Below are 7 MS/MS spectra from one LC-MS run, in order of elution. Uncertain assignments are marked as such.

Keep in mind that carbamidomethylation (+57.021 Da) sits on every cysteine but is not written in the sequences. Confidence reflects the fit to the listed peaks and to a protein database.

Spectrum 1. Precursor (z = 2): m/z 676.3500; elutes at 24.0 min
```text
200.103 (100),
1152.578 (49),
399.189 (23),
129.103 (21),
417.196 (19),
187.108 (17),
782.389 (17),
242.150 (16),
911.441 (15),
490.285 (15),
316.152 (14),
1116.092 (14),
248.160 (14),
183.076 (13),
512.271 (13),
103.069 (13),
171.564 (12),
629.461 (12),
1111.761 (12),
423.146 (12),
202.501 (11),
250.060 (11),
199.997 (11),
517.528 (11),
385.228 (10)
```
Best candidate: AQLQEYQDKTK 90%
Precursor error: +5.5 ppm
Observed mass: 1350.685 Da
Residues whose order the peaks leave open: A1-Q2, L3-Q4, Y6-K9, T10-K11
Peak assignments:
248.16  y2
782.39  y6
911.44  y7
1152.58  y9
200.10  b2
129.10  y1-H2O
183.08  b2-NH3
242.15  internal-QL

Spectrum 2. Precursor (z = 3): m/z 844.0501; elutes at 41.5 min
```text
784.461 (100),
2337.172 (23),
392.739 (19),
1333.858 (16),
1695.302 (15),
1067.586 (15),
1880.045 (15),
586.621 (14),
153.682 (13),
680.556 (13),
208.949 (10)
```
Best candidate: MDGLEEAHGM[Oxidation]SAAM[Oxidation]GPEPVVQSVR 20%; or M[Oxidation]DGLEEAHGMSAAM[Oxidation]GPEPVVQSVR 20%; or M[Oxidation]DGLEEAHGM[Oxidation]SAAMGPEPVVQSVR 20%
Observed mass: 2529.128 Da
Peak assignments (best match):
784.46  y7
392.74  y7²⁺
1067.59  y10

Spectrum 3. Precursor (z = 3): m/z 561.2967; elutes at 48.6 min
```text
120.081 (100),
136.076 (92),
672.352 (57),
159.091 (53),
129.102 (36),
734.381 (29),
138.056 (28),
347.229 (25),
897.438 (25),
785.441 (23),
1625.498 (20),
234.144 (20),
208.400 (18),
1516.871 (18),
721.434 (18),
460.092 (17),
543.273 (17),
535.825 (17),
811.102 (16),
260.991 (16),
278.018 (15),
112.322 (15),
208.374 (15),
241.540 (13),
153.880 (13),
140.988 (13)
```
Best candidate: AM[Oxidation]SRPILYSNWLSK 90%
Precursor error: +1.5 ppm
Observed mass: 1680.868 Da
Residues whose order the peaks leave open: A1-I6, S9-W11, S13-K14
Peak assignments:
234.14  y2
347.23  y3
734.38  y6
897.44  y7
672.35  b6
785.44  b7
129.10  y1-H2O
721.43  b7-CH4SO
136.08  Y immonium
159.09  W immonium

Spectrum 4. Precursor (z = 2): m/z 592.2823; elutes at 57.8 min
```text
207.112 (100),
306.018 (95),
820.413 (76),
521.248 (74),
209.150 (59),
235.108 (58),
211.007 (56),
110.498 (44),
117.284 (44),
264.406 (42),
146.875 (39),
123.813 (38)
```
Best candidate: SFEWLSQMR 90%
Precursor error: +0.7 ppm
Observed mass: 1182.550 Da
Residues whose order the peaks leave open: S1-F2, W4-L5, S6-R9
Peak assignments:
521.25  y4
820.41  y6
235.11  b2
207.11  a2

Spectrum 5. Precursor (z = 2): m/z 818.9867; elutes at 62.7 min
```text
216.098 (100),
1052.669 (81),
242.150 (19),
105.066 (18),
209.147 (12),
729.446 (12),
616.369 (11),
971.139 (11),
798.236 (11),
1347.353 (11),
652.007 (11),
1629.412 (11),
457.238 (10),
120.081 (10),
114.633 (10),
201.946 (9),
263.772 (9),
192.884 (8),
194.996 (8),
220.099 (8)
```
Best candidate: SQLQQPLLINLEIK 90%
Precursor error: +1.8 ppm
Observed mass: 1635.959 Da
Residues whose order the peaks leave open: S1-Q2, L3-Q4, P6-L8, N10-K14
Peak assignments:
616.37  y5
729.45  y6
1052.67  y9
216.10  b2
457.24  b4
242.15  internal-QL

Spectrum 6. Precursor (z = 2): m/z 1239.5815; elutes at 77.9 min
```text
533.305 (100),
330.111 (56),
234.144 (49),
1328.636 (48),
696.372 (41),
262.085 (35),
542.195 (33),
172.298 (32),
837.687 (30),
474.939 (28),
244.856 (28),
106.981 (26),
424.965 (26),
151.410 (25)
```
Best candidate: EAM[Oxidation]NPYSLDIFEDQLYWISK 60%
Observed mass: 2477.148 Da
Peak assignments:
234.14  y2
533.31  y4
696.37  y5
1328.64  y10
330.11  b3-H2O
542.20  b5-NH3
262.09  internal-M[Oxidation]N

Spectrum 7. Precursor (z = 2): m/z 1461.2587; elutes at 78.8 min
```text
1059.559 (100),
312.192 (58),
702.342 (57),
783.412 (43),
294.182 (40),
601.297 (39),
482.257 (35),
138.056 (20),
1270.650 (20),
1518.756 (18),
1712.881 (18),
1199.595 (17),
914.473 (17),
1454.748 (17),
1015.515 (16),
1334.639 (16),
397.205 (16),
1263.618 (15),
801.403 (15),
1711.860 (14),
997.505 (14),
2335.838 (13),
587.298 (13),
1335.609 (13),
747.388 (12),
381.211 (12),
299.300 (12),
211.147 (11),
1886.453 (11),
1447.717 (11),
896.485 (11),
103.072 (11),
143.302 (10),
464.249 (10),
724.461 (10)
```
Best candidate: TMPLTSTSLTIGSLALAGM[Oxidation]PFLTGFYSK 90%
Precursor error: +2.1 ppm
Observed mass: 2920.503 Da
Residues whose order the peaks leave open: T1-L14, G18-M19, P20-L22, G24-F25, Y26-K28
Peak assignments:
397.21  y3
601.30  y5
702.34  y6
1059.56  y9
1263.62  y11
1334.64  y12
1447.72  y13
1518.76  y14
1199.60  y11-CH4SO
914.47  b9-H2O
1015.52  b10-H2O
294.18  internal-PLT-H2O
312.19  internal-PLT
587.30  internal-PLTSTS

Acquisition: The specimen is from Homo sapiens. Conditions of this sample: run type: fraction series; material: kidney cortex biopsy, pooled; fraction: gel slice 03. The sample was digested using trypsin. Acquisition instrument: Q Exactive HF.